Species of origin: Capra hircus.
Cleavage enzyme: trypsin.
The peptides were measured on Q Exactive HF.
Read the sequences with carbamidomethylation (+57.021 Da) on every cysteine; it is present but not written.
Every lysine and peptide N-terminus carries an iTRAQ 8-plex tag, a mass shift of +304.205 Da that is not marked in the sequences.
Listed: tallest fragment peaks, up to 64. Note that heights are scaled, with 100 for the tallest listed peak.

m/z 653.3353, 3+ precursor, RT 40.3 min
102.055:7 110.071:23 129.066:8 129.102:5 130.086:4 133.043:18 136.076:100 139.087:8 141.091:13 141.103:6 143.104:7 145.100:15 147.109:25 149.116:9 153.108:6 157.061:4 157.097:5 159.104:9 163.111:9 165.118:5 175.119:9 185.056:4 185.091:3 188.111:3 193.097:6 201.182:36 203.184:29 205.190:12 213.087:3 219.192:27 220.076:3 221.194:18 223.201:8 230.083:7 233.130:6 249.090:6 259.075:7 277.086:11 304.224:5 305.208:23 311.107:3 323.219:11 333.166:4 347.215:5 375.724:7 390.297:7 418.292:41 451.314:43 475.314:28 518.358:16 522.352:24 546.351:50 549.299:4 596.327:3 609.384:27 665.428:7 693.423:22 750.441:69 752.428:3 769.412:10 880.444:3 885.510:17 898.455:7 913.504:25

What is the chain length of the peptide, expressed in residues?
A total of 12 residues.

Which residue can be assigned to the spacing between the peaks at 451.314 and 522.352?
Gap of 71.038 observed, consistent with residue mass 71.037 for alanine (A).

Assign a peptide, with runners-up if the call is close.
IGAFGYM[Oxidation]ECSAK (confidence 0.99)

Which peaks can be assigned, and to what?
  136.076 immonium Y
  750.441 b5
  546.351 b3
  451.314 y1
  418.292 b1
  475.314 b2
  609.384 y3
  913.504 b6
  522.352 y2
  305.208 cleaved tag
  693.423 b4
  133.043 immonium C(cam)
  885.510 a6
  518.358 a3
  277.086 int. M[Oxidation]E
  769.412 y4
  129.066 int. GA
  665.428 a4
  898.455 y5
  259.075 int. M[Oxidation]E-H2O
  102.055 immonium E
  390.297 a1
  249.090 int. M[Oxidation]E-CO
  880.444 y5-H2O